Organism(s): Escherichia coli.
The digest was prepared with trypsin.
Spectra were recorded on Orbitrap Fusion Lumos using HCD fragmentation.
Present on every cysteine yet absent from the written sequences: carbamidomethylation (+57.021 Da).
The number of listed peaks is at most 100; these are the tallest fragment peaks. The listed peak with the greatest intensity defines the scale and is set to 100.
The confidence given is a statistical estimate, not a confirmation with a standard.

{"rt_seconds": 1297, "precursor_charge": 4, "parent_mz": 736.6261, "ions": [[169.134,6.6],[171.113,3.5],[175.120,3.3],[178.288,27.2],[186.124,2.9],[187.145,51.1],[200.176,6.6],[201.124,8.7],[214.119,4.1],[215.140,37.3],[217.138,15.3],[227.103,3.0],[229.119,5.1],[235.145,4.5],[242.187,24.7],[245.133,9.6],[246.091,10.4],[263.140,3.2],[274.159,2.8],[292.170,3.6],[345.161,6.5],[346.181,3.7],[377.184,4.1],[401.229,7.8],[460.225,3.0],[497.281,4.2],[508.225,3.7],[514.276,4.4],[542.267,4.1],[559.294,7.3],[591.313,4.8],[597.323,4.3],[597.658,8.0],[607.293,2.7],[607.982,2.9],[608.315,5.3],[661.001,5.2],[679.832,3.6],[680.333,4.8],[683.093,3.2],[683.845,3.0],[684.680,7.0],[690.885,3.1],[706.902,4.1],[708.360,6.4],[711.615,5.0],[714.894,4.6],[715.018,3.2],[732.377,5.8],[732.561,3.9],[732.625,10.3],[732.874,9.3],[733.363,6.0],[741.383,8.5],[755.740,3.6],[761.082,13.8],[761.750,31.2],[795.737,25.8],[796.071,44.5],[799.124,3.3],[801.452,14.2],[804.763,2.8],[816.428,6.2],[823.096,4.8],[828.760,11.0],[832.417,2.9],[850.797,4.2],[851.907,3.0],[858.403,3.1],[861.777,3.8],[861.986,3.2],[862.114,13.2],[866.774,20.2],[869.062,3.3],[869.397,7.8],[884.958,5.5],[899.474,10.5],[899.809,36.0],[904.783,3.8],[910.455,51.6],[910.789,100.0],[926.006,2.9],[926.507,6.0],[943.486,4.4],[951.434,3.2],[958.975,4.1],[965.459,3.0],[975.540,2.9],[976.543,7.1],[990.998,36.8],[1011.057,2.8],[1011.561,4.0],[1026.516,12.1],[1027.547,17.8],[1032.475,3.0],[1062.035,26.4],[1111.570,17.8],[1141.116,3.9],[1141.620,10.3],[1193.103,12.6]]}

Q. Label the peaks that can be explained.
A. 175.120 -> y1 | 591.313 -> y5 | 801.452 -> y7 | 401.229 -> y7^2+ | 1027.547 -> y9 | 514.276 -> y9^2+ | 816.428 -> y14^2+ | 884.958 -> y15^2+ | 990.998 -> y17^2+ | 661.001 -> y17^3+ | 1026.516 -> y18^2+ | 684.680 -> y18^3+ | 1062.035 -> y19^2+ | 708.360 -> y19^3+ | 1111.570 -> y20^2+ | 741.383 -> y20^3+ | 1193.103 -> y21^2+ | 795.737 -> y21^3+ | 828.760 -> y22^3+ | 866.774 -> y23^3+ | 910.455 -> y24^3+ | 683.093 -> y24^4+ | 215.140 -> b2 | 346.181 -> b3 | 460.225 -> b4 | 559.294 -> b5 | 958.975 -> b17^2+ | 715.018 -> b19^3+ | 542.267 -> b5-17 | 187.145 -> a2 | 732.377 -> precursor-17^4+ | 171.113 -> internal VA | 186.124 -> internal NV-28 | 201.124 -> internal LS | 214.119 -> internal NV | 217.138 -> internal LM-28 | 227.103 -> internal EP | 229.119 -> internal EV | 235.145 -> internal VY-28 | 245.133 -> internal LM | 246.091 -> internal MN | 263.140 -> internal VY | 345.161 -> internal MNV | 377.184 -> internal NVY | 508.225 -> internal MNVY | 732.625 -> precursor-17^4+ iso1 | 732.874 -> precursor-17^4+ iso2 | 796.071 -> y21^3+ iso1 | 910.789 -> y24^3+ iso1

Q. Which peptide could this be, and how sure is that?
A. TLMNVYVAAPDHPIHQEPEPLSEVTR 0.99